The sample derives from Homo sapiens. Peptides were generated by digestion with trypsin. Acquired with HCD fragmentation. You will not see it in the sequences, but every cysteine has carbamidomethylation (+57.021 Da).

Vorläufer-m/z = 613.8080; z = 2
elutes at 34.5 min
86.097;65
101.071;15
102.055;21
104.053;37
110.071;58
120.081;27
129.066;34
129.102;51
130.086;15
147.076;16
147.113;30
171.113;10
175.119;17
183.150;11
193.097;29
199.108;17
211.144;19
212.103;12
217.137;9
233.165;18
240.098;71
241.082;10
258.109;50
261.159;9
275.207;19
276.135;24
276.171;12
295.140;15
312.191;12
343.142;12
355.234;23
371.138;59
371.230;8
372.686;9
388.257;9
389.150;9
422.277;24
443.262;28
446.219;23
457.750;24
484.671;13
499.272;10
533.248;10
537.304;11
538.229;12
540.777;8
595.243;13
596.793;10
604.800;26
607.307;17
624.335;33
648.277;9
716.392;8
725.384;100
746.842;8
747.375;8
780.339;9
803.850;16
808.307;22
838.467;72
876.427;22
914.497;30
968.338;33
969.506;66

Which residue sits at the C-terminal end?
K, lysine.

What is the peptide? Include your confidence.
1. EQMLTSDFKK (very strong)

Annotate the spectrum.
86.097 imm. L/I; 101.071 imm. Q; 102.055 a1; 104.053 imm. M; 120.081 imm. F; 129.102 y1-H2O; 130.086 y1-NH3; 147.113 y1; 240.098 b2-H2O; 241.082 b2-NH3; 258.109 b2; 275.207 y2; 276.171 internal-FK; 371.138 b3-H2O; 389.150 b3; 422.277 y3; 537.304 y4; 540.777 y9-NH3 2+; 604.800 prec-H2O 2+; 607.307 y5-NH3; 624.335 y5; 725.384 y6; 838.467 y7; 969.506 y8

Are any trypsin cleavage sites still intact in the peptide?
Yes, 1: after K9.

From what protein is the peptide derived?
Mis18-binding protein 1 (MIS18BP1, Q6P0N0), residues 734 to 743.

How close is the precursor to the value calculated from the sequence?
We calculate m/z 613.8079, so the error is +0.1 ppm.

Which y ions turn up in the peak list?
y1, y2, y3, y4, y5, y6, y7 and y8.